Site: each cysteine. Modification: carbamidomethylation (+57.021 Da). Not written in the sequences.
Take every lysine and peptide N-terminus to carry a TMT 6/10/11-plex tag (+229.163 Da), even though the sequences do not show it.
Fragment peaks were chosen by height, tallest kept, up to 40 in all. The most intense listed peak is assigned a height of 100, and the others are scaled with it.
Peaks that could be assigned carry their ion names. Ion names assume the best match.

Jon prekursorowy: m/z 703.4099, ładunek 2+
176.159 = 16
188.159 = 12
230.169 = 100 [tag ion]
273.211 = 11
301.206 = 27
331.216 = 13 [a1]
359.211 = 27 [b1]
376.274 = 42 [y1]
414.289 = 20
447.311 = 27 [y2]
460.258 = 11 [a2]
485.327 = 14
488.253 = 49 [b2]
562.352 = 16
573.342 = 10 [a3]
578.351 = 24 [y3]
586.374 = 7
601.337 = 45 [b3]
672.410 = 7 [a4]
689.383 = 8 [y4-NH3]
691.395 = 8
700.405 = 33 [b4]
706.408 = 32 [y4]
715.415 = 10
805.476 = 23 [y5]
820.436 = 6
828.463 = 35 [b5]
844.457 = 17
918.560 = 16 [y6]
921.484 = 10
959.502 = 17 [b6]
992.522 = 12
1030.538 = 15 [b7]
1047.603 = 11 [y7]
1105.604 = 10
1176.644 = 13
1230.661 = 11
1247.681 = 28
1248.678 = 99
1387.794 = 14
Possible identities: {"EELVQMAK": "99%"}
Calculated monoisotopic mass: 1404.8052 Da | Bonds covered: 7 of 7 | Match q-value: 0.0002 | Protein: 14-3-3 domain-containing protein (NEMVEDRAFT_v1g184113, A7S0E0) | Residues: 5-12 | Protein's organism: Nematostella vectensis | Neutral mass: 1404.805 Da

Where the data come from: The sample derives from Nematostella vectensis. Peptides were produced with trypsin as the protease. Run on Q Exactive.